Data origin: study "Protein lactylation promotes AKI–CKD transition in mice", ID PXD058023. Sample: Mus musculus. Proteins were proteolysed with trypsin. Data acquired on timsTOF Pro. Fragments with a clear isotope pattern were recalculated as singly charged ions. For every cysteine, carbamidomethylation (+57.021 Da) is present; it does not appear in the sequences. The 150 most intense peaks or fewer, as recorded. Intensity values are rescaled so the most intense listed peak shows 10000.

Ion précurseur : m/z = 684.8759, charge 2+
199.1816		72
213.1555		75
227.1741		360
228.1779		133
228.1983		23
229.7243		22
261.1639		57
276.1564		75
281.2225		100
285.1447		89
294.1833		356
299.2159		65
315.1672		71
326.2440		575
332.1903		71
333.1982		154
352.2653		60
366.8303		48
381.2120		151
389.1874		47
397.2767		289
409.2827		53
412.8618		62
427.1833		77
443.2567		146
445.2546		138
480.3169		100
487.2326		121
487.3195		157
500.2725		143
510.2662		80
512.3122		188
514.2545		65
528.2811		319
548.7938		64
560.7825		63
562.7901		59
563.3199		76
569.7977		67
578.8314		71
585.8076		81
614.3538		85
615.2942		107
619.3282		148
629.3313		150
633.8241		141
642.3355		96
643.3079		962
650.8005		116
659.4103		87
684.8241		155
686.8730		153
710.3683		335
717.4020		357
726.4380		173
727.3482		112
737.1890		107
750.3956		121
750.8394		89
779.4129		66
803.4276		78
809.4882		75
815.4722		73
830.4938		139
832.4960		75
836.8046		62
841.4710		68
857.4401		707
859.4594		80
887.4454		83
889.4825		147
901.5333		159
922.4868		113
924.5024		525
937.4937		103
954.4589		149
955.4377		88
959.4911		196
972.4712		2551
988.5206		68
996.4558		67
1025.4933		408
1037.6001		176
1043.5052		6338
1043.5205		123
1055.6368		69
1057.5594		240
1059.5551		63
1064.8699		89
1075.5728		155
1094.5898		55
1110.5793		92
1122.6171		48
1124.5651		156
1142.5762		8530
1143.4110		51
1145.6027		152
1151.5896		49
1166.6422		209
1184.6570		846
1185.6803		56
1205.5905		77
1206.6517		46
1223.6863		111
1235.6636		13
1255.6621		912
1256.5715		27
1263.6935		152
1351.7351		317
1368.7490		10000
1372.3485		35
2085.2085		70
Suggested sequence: LLVADK[+86.0368]DFSFK
Estimated probability: 0.90
Molecular formula: C65H101N13O19; Error: +2.6 ppm; Intensity explained: 79%; Backbone bonds with an ion: 9 of 10; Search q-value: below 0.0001; From protein: Oxidoreductase NAD-binding domain-containing protein 1 (Oxnad1, Q8VE38); Taxon: Mus musculus; Stretches of unproven order: F10-K11
Matched peaks: 199.1816 is a2; 227.1741 is b2; 228.1779 is b2 M+1; 294.1833 is y2; 326.2440 is b3; 381.2120 is y3; 397.2767 is b4; 500.2725 is int VADK[+86.0368]; 510.2662 is y4-H2O; 512.3122 is b5; 528.2811 is y4; 562.7901 is y9-H2O++; 619.3282 is y10-H2O++; 643.3079 is y5; 726.4380 is b6; 841.4710 is b7; 857.4401 is y6; 954.4589 is y7-H2O; 955.4377 is y7-NH3; 972.4712 is y7; 988.5206 is b8; 1025.4933 is y8-H2O; 1043.5052 is y8; 1057.5594 is b9-H2O; 1075.5728 is b9; 1124.5651 is y9-H2O; 1142.5762 is y9; 1205.5905 is b10-NH3; 1255.6621 is y10; 1368.7490 is p